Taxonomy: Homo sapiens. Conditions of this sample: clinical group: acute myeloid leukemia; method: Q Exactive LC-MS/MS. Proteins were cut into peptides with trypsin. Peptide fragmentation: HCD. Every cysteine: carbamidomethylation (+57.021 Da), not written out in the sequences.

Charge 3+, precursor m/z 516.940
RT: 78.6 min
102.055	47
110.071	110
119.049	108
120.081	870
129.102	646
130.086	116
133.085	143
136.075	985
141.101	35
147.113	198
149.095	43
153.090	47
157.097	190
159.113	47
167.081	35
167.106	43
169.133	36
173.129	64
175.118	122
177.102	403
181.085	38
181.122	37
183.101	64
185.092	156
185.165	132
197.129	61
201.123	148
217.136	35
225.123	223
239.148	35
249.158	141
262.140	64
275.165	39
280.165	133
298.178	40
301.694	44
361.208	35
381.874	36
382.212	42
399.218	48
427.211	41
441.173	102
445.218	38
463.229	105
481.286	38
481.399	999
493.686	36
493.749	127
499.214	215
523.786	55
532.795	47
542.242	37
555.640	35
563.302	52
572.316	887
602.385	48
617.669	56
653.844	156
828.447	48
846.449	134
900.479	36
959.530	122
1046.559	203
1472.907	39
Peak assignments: [(147.113, "y1"), (262.140, "y2"), (361.208, "y3"), (602.385, "y5"), (301.694, "y5^2"), (846.449, "y7"), (959.530, "y8"), (1046.559, "y9"), (523.786, "y9^2"), (572.316, "y10^2"), (653.844, "y11^2"), (129.102, "y1-H2O"), (130.086, "y1-NH3"), (828.447, "y7-H2O"), (563.302, "y10-H2O^2"), (225.123, "b2-H2O"), (102.055, "a1"), (542.242, "PSLED internal"), (136.075, "imm Y")]
Interpretation: (+42.01)-SLYPSLEDLKVDK, 0.90
PTMs: acetylation on the N-terminus
From protein: Syntenin-1 (SDCBP, O00560)
Residues: 2-14
Taxon: Homo sapiens
Precursor neutral mass: 1547.798 Da
Stretches of unproven order: S1-L2, E7-D8, L9-K10